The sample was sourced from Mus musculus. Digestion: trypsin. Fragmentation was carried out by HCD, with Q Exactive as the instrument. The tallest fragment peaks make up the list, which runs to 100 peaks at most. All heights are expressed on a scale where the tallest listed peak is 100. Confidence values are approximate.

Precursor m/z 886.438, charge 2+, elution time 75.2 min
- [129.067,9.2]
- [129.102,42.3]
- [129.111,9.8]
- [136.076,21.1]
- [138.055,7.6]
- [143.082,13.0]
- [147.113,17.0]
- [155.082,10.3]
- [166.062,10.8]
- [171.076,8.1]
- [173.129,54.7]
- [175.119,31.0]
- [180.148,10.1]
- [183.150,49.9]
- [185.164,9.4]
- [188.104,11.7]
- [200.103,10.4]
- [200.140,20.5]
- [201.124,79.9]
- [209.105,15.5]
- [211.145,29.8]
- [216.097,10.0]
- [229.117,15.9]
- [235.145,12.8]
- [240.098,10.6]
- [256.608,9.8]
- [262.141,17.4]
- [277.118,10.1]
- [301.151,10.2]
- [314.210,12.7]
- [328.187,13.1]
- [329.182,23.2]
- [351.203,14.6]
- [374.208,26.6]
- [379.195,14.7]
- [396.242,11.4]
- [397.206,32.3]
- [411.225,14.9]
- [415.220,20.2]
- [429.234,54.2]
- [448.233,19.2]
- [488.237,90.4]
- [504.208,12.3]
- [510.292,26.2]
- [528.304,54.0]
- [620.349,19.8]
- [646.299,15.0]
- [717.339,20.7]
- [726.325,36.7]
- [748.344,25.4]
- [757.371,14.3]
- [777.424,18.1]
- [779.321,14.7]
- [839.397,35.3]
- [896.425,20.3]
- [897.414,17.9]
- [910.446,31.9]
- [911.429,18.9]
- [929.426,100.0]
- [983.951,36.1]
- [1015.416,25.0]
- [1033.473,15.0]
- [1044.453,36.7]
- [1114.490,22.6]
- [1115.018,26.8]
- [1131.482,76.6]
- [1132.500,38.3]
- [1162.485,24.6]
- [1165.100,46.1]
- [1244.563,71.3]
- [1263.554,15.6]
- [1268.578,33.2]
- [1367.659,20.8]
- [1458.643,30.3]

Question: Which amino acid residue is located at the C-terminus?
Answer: Lysine [K].

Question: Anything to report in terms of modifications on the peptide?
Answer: No.

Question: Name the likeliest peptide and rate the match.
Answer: SLLDVISDPDAGTPEDK, almost certain

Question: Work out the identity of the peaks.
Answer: 929.43 [y9]; 488.24 [y4]; 201.12 [b2]; 1131.48 [y11]; 1244.56 [y12]; 173.13 [a2]; 429.23 [b4]; 528.30 [b5]; 129.10 [y1-H2O]; 1044.45 [y10]; 1458.64 [y14]; 510.29 [b5-H2O]; 717.34 [y7]; 415.22 [int. DVIS]; 262.14 [y2]; 147.11 [y1]; 229.12 [int. LD]; 646.30 [y6]; 411.23 [b4-H2O]; 328.19 [int. LDV]; 314.21 [b3]; 129.07 [int. AG]

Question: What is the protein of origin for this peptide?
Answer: Sec1 family domain-containing protein 1 (Scfd1, Q8BRF7), residues 434 to 450.

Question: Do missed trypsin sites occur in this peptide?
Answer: No missed cleavages.